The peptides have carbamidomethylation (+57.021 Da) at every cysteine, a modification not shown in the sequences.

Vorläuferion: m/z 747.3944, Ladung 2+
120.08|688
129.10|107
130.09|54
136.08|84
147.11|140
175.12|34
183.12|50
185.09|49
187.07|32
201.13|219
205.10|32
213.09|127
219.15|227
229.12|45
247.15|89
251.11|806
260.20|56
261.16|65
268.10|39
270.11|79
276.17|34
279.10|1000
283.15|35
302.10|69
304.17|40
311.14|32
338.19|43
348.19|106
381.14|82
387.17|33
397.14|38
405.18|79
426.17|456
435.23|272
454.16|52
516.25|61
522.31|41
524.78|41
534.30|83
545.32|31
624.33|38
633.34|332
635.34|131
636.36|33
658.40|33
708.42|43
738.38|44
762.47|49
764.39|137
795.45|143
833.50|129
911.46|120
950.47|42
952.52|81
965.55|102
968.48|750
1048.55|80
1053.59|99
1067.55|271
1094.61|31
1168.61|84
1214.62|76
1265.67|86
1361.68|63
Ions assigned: F immonium (120.08), y11^2 (633.34), a2 (201.13), y1 (147.11), y7 (833.50), y1-18 (129.10), y9 (1053.59), y11 (1265.67), Y immonium (136.08), y10 (1168.61), int. PDG (270.11), y2 (260.20), y1-17 (130.09), y6 (762.47), b2 (229.12), y11-18^2 (624.33)
Match: EVPDGYAQNFLIK
Conf.: near certain, 99%
Alternatives: none
Chemical formula: C69H104N16O21; Theoretical neutral mass: 1492.7562 Da; Explained intensity: 26%; Cleavages seen: 7 of 12; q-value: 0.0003; Organism: Brochothrix thermosphacta; Measured neutral mass: 1492.774 Da; Order taken from the database: E1-V2, G5-Y6, Q8-L11
Probably mixed in: DYFVGFETVSSNK, charge 2, m/z 746.86; its peaks: y2 (261.16), b2 (279.10), y3 (348.19), b3 (426.17), y4 (435.23), y5 (534.30), y6 (635.34), y7 (764.39), y8 (911.46), y9 (968.48), y10 (1067.55), y11 (1214.62)

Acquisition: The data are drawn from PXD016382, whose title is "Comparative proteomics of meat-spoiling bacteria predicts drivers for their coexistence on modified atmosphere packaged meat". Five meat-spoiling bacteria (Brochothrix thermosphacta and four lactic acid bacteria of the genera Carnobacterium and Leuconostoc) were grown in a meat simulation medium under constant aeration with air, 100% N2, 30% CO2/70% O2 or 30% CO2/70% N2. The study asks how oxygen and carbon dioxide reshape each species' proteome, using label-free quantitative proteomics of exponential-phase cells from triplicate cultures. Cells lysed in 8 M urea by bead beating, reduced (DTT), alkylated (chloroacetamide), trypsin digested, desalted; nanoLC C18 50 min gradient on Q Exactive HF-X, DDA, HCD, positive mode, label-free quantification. Sample conditions: material: bacterial cells; medium: meat simulation medium; time: exponential growth phase. Protease: trypsin. Mass spectrometer Q Exactive HF-X, fragmentation HCD.